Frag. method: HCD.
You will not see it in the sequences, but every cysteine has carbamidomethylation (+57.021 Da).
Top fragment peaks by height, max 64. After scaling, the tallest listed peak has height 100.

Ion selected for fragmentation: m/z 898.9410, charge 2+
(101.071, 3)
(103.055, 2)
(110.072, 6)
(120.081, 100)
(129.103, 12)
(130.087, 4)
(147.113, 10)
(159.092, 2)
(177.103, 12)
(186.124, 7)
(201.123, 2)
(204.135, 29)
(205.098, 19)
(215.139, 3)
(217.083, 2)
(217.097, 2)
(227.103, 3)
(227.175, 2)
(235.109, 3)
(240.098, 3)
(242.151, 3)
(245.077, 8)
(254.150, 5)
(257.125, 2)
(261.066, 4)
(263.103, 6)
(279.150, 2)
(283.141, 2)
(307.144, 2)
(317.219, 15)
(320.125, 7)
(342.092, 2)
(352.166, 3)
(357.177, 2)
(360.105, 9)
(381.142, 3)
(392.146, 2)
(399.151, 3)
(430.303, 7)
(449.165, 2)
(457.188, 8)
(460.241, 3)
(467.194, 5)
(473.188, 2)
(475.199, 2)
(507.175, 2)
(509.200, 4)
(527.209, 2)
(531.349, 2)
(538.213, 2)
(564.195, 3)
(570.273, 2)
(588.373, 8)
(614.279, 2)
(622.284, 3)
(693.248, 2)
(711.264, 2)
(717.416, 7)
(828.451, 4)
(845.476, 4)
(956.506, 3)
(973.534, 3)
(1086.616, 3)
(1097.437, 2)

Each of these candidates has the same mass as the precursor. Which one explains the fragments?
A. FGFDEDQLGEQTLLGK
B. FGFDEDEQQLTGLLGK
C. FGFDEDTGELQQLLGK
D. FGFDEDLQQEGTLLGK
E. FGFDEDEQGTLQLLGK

D.

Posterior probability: 0.99
Peak labels: 147.113 -> y1 +K; 204.135 -> y2 +G; 317.219 -> y3 +L; 430.303 -> y4 +L; 531.349 -> y5 +T; 588.373 -> y6 +G; 717.416 -> y7 +E; 845.476 -> y8 +Q; 973.534 -> y9 +Q; 1086.616 -> y10 +L; 205.098 -> b2 +FG; 352.166 -> b3 +F; 467.194 -> b4 +D; 711.264 -> b6 +ED; 129.103 -> y1-18; 130.087 -> y1-17; 186.124 -> y2-18; 828.451 -> y8-17; 956.506 -> y9-17; 693.248 -> b6-18; 177.103 -> a2; 215.139 -> int(TL); 217.083 -> int(DE-28); 227.175 -> int(LL); 235.109 -> int(FD-28); 242.151 -> int(LQ); 245.077 -> int(DE); 257.125 -> int(QQ); 263.103 -> int(FD); 320.125 -> int(GFD); 342.092 -> int(DED-18); 357.177 -> int(DLQ); 360.105 -> int(DED); 392.146 -> int(FDE); 449.165 -> int(GFDE); 473.188 -> int(DEDL); 507.175 -> int(FDED); 101.071 -> Q immonium; 120.081 -> F immonium